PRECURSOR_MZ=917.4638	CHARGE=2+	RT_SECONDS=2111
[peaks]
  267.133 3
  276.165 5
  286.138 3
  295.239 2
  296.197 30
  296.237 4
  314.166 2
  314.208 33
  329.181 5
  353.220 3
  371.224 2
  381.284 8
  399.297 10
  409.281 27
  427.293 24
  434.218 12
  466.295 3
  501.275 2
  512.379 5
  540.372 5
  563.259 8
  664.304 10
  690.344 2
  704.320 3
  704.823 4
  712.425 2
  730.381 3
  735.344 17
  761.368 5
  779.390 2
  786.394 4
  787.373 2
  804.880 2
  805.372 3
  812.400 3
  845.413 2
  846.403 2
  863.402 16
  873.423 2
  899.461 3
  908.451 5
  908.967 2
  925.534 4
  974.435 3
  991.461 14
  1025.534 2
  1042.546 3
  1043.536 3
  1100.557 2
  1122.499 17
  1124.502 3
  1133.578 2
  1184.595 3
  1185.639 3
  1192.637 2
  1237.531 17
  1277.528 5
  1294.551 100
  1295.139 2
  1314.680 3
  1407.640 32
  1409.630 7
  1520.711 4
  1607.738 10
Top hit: LLSLIGDMQQATEGMAR
How sure: very strong
Close rivals: none in contention
Monoisotopic mass: 1832.9125 Da | Mass error: +0.3 ppm | Explained intensity: 78% | Backbone bonds with an ion: 12 of 16 | Source protein: Enoyl-CoA hydratase/isomerase family protein (MXAN_5841, Q1D045) | Location: 93-109 | Precursor neutral mass: 1832.913 Da | Order taken from the database: G14-R17
Peak annotations: {"1294.551": "y12", "314.208": "b3", "1407.640": "y13", "296.197": "b3-H2O", "409.281": "b4-H2O", "427.293": "b4", "735.344": "y7", "1122.499": "y10", "1237.531": "y11", "863.402": "y8", "991.461": "y9", "434.218": "y4", "664.304": "y6", "1607.738": "y15", "399.297": "a4", "563.259": "y5", "908.451": "precursor-H2O²⁺", "1277.528": "y12-NH3", "540.372": "b5", "512.379": "a5", "1520.711": "y14", "704.823": "y13²⁺ isotope", "704.320": "y13²⁺", "974.435": "y9-NH3", "286.138": "int. IGD", "908.967": "precursor-NH3²⁺", "712.425": "b7"}

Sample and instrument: Species: Myxococcus xanthus DK 1622. The sample: strain: DK1622 background; material: cells. Proteins were digested with trypsin. Mass spectrometer: Orbitrap Exploris 480. Fragmentation method: HCD.